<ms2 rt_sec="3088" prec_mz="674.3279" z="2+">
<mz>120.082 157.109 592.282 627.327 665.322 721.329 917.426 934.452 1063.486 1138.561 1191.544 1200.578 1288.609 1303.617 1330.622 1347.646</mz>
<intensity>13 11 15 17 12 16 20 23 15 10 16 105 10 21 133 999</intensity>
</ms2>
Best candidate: RQYGSEGRFTF
Probability: 0.90
Could also be: none close
Modified residues: none | Chemical formula: C60H86N18O18 | Calculated monoisotopic mass: 1346.6367 Da | Share of listed intensity explained: 80% | Order taken from the database: Y3-S5, G7-R8, F9-F11
Peaks accounted for: 120.08 = imm. F, 592.28 = b5, 627.33 = y5, 665.32 = precursor-H2O++, 721.33 = b6, 917.43 = b8-NH3, 934.45 = b8, 1063.49 = y9, 1191.54 = y10, 1347.65 = precursor

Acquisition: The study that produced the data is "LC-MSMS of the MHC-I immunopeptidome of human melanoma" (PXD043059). The sample was obtained from Homo sapiens. Sample details: extract: MHC class I immunoprecipitated peptides. No protease was added before measurement. The mass spectrometer was orbitrap.